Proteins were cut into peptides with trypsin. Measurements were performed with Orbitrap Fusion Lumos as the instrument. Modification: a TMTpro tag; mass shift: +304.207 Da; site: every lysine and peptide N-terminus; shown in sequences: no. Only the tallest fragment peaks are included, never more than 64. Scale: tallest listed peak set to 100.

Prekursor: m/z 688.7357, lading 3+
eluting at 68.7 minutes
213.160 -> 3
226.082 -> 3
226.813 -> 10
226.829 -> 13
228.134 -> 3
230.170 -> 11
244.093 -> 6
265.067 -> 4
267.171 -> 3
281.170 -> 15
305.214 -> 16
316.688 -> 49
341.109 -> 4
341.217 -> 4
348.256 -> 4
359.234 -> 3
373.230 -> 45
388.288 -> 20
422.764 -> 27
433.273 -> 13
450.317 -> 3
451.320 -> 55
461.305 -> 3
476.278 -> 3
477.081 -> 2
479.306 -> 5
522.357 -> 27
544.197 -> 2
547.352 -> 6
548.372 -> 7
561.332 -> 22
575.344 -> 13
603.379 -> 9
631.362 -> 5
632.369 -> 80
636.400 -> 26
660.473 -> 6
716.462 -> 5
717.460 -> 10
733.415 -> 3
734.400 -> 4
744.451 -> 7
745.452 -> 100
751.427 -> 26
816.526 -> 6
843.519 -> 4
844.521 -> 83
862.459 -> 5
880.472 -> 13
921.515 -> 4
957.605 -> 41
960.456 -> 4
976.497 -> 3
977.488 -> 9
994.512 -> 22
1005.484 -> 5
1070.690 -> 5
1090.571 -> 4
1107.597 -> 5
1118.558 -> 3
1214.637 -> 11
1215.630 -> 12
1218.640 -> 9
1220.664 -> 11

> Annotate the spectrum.
451.320 [y1], 522.357 [y2], 636.400 [y3], 751.427 [y4], 880.472 [y5], 994.512 [y6], 1107.597 [y7], 433.273 [b1], 561.332 [b2], 632.369 [b3], 745.452 [b4], 844.521 [b5], 957.605 [b6], 1070.690 [b7], 733.415 [y4-H2O], 734.400 [y4-NH3], 862.459 [y5-H2O], 976.497 [y6-H2O], 977.488 [y6-NH3], 1090.571 [y7-NH3], 717.460 [a4], 816.526 [a5], 213.160 [internal LV], 226.082 [internal NE-H2O], 228.134 [internal IN], 244.093 [internal NE], 341.217 [internal LIN], 305.214 [cleaved tag]

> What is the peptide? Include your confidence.
QQALVLINEDNAK
Certainty: 99%

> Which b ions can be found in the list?
b1, b2, b3, b4, b5, b6 and b7.